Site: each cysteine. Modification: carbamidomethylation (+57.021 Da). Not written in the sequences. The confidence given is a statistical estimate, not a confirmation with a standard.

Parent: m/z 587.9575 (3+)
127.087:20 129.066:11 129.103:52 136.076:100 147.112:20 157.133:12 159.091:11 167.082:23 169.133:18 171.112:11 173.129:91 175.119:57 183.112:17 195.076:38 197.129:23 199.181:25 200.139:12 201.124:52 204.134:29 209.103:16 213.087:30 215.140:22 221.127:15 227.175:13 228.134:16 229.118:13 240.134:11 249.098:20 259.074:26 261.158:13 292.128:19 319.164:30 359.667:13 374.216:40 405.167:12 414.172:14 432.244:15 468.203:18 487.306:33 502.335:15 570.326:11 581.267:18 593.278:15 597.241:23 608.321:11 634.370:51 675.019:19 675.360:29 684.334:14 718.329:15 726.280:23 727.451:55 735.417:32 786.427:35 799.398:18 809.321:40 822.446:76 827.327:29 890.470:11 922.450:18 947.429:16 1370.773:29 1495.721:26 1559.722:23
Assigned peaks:
y7	822.45
y1	175.12
y5	634.37
b7-H2O	809.32
y3	374.22
y4	487.31
y6	735.42
b7	827.33
b5	597.24
b6	726.28
b4	468.20
b2	209.10
b7^2	414.17
b7-H2O^2	405.17
Shortlist:
1. HAMQEETLSTFLAQR, near certain, 99%
PTMs: none | Calculated mass: 1760.8516 Da | Share of listed intensity explained: 28% | Bond coverage: 11 of 14 | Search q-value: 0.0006 | Residues whose order the peaks leave open: H1-A2, M3-Q4, A13-Q14

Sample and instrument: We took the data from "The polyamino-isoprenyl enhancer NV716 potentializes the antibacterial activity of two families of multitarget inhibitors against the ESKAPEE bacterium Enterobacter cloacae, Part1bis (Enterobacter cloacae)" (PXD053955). The biological material was derived from Enterobacter cloacae. The enzyme used for digestion was trypsin. Instrument for these spectra: Q Exactive Plus. Fragment peaks have been charge-reduced to 1+ wherever their charge could be determined.